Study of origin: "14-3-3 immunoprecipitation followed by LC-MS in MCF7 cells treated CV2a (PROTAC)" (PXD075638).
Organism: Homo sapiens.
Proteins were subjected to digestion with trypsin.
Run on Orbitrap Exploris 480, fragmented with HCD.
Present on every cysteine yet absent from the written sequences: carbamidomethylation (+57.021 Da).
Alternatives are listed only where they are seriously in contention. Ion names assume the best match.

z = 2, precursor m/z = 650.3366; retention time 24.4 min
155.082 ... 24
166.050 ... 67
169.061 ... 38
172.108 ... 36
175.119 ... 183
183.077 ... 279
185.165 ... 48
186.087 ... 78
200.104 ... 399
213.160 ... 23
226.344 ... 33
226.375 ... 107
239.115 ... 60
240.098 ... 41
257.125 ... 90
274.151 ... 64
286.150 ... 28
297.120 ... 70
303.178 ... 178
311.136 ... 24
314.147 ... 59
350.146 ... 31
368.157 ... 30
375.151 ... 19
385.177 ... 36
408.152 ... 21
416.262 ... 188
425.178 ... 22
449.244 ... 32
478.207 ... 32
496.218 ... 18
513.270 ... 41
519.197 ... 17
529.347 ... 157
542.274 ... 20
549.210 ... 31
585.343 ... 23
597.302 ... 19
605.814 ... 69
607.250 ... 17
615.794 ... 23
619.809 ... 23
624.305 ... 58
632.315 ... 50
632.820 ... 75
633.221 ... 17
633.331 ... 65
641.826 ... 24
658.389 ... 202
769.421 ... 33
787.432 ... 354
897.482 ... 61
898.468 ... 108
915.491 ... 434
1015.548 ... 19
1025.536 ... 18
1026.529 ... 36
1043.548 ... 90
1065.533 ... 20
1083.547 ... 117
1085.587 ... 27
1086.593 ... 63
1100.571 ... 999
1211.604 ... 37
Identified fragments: 175.119: y1 +R, 303.178: y2 +Q, 416.262: y3 +L, 529.347: y4 +L, 658.389: y5 +E, 787.432: y6 +E, 915.491: y7 +Q, 1043.548: y8 +Q, 1100.571: y9 +G, 200.104: b2 +AQ, 257.125: b3 +G, 286.150: y2-NH3, 769.421: y6-H2O, 897.482: y7-H2O, 898.468: y7-NH3, 449.244: y7-H2O 2+, 1025.536: y8-H2O, 1026.529: y8-NH3, 513.270: y8-H2O 2+, 1083.547: y9-NH3, 542.274: y9-NH3 2+, 1211.604: y10-NH3, 605.814: y10-H2O 2+, 183.077: b2-NH3, 239.115: b3-H2O, 240.098: b3-NH3, 368.157: b4-NH3, 496.218: b5-NH3, 172.108: a2, 641.826: prec-NH3 2+, 186.087: int QG, 314.147: int QGQ
Best hit: AQGQQEELLQR (very high)
Modified residues: none
Precursor mass error: +0.6 ppm
Matched intensity: 79%
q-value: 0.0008
Source protein: Serine/threonine-protein kinase MRCK gamma (CDC42BPG, Q6DT37)
Protein positions: 515-525
Taxon: Homo sapiens
Precursor neutral mass: 1298.659 Da